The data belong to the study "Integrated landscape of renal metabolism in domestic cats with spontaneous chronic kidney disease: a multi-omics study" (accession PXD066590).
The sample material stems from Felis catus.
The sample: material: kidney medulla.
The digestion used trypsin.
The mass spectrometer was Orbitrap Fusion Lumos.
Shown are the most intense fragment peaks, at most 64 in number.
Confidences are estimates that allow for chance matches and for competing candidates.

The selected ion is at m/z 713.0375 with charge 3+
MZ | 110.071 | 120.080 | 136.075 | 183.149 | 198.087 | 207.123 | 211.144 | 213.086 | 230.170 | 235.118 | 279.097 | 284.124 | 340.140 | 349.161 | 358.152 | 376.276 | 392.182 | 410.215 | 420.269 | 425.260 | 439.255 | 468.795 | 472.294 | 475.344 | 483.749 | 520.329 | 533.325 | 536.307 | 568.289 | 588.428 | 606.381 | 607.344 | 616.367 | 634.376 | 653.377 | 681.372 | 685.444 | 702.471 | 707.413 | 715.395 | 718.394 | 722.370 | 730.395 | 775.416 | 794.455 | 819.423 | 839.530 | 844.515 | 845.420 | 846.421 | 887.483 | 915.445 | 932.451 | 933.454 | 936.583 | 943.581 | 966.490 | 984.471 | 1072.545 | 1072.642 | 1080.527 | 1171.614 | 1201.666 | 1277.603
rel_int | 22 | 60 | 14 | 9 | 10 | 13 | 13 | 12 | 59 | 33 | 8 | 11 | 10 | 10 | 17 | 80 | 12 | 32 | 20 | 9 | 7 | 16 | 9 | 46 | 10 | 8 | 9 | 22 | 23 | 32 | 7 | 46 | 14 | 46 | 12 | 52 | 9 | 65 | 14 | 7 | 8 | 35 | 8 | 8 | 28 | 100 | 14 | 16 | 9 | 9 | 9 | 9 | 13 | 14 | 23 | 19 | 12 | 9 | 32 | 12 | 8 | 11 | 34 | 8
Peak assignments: y(1) 376.276, y(2) 536.307, y(3) 607.344, y(4) 722.370, y(5) 819.423, y(5)(2+) 410.215, y(6) 966.490, y(6)(2+) 483.749, b(3) 358.152, b(5) 568.289, b(6) 681.372, b(7) 794.455, b(9) 1072.545, b(10) 1171.614, b(3)-H2O 340.140, a(6) 653.377, int(PL-CO) 183.149, int(PL) 211.144, int(PD) 213.086, int(YD) 279.097, int(PDA) 284.124, int(IYD) 392.182, immonium H 110.071, immonium F 120.080, immonium Y 136.075, intact tag 230.170
Candidate: HGYPLIIYDVFPDAC[Carbamidomethyl]K[TMT6plex], firm
Mods: carbamidomethylation on C15 and a TMT 6/10/11-plex tag on K16
Monoisotopic mass: 2136.0917 Da
Mass error: -0.5 ppm
Explained intensity: 55%
Backbone bonds with an ion: 11 of 15
Order not shown by the fragments: H1-Y3, P4-L5, Y8-D9